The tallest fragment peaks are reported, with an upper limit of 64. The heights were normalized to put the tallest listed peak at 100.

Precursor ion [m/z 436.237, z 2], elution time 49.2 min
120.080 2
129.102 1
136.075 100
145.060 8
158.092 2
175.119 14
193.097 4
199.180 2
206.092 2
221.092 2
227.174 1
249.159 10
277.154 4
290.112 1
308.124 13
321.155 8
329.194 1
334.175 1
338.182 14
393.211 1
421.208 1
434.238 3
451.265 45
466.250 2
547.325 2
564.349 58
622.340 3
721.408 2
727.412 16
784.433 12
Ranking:
* SGYLLYR - 99%
Elemental formula: C41H62N10O11
Calculated mass: 870.4600 Da
Protein: Multimerin-1 (MMRN1, Q13201)
Cleavage: one end was not made by the enzyme
Stretches of unproven order: none
Interpreted peaks:
120.080 2 none
129.102 1 none
136.075 100 Y immonium
145.060 8 b2+
158.092 2 y1-NH3+
175.119 14 y1+
193.097 4 GY-CO internal
199.180 2 LL-CO internal
206.092 2 none
221.092 2 GY internal
227.174 1 LL internal
249.159 10 YL-CO internal
277.154 4 YL internal
290.112 1 b3-H2O+
308.124 13 b3+
321.155 8 y2-NH3+
329.194 1 none
334.175 1 GYL internal
338.182 14 y2+
393.211 1 a4+
421.208 1 b4+
434.238 3 y3-NH3+
451.265 45 y3+
466.250 2 none
547.325 2 y4-NH3+
564.349 58 y4+
622.340 3 none
721.408 2 none
727.412 16 y5+
784.433 12 y6+

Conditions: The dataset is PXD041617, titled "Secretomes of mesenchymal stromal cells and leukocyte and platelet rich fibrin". Sampled organism(s): Homo sapiens. Sample conditions: material: L-PRF conditioned medium; extract: conditioned medium, 3 kDa ultrafiltration. Peptides were produced with trypsin as the protease. Mass spectrometer: LTQ Orbitrap Elite. Fragmentation method: HCD.